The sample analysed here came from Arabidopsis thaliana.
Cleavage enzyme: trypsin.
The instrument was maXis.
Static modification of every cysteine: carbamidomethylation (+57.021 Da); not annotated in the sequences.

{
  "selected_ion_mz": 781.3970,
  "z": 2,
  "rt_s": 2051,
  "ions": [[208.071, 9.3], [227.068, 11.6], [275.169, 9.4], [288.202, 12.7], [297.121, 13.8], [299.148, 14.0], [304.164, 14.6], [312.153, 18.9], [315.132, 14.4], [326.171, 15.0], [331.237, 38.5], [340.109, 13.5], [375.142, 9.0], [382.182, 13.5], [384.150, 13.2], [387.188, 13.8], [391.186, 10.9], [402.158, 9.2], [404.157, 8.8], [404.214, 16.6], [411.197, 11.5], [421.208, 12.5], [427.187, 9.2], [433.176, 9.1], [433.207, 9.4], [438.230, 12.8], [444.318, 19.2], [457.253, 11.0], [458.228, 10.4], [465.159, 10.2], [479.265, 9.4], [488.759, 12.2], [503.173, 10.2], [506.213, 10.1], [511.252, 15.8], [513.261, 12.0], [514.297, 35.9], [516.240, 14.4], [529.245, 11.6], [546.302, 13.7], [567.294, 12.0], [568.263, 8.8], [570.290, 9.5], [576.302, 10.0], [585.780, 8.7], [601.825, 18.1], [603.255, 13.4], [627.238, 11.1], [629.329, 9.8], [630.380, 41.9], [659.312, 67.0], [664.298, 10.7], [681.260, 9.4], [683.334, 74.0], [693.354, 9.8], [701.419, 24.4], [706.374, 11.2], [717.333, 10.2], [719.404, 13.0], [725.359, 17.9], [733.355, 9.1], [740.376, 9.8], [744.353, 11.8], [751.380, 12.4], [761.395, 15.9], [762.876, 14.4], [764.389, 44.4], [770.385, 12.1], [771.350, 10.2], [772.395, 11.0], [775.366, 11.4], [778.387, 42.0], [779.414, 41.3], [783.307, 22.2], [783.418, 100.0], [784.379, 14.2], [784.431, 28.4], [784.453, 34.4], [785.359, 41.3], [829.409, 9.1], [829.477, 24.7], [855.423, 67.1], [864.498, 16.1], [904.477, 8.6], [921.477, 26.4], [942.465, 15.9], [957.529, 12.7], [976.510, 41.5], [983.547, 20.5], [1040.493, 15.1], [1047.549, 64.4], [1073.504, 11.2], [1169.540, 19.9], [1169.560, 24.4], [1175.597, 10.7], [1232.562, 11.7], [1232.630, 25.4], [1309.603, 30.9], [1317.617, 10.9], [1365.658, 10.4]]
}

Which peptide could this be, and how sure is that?
LSEGQAM(+15.99)QAGELIAK (confidence 99%)

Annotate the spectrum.
331.237	y3
444.318	y4
630.380	y6
701.419	y7
829.477	y8
976.510	y9
488.759	y9++
1047.549	y10
1175.597	y11
1232.630	y12
387.188	b4
983.547	y10-CH4SO
312.153	b3-H2O
568.263	b6-H2O
772.395	prec-H2O++

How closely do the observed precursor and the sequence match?
The computed m/z is 781.3982; the error is therefore -1.5 ppm.

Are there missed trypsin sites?
No missed sites.

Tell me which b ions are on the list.
b4.